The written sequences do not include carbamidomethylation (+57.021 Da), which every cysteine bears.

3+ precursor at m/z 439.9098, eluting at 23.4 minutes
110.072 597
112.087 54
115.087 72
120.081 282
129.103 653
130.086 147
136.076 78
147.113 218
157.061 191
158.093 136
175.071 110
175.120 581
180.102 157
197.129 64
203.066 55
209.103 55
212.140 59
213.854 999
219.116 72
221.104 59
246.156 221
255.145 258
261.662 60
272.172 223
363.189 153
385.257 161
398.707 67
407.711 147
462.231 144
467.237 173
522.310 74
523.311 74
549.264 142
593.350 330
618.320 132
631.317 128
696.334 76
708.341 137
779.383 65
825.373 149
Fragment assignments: 110.072 is imm(H), 175.120 is y1, 593.350 is y5, 255.145 is y2-NH3, 272.172 is y2, 467.237 is b8++, 385.257 is y3, 363.189 is b6++, 708.341 is b6-NH3, 158.093 is y1-NH3, 398.707 is b7++, 779.383 is b7-NH3, 261.662 is y4++, 112.087 is imm(R-NH3)
Top hit: RRPAEDAHLPR
Probability: 0.99
Also possible: -
Mods: none
Elemental formula: C55H92N22O16
Calculated monoisotopic mass: 1316.7062 Da
Mass error: +1.1 ppm
Cleavages seen: 5 of 10
Protein's organism: Homo sapiens
Precursor neutral mass: 1316.708 Da
Residues the ladder does not order: R1-D6
Likely interfering peptide: SDCKEFSSEAR [z=3] - 203.066 is b2, 246.156 is y2, 462.231 is y4, 549.264 is y5, 696.334 is y6, 825.373 is y7

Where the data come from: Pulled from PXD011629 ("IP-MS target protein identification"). Recorded for this sample: material: SDS-PAGE gel band of immunoprecipitate; treatment: immunoprecipitation with monoclonal antibody; extract: antibody pull-down, in-gel digest. The proteins underwent trypsin digestion. The fragments were produced by HCD.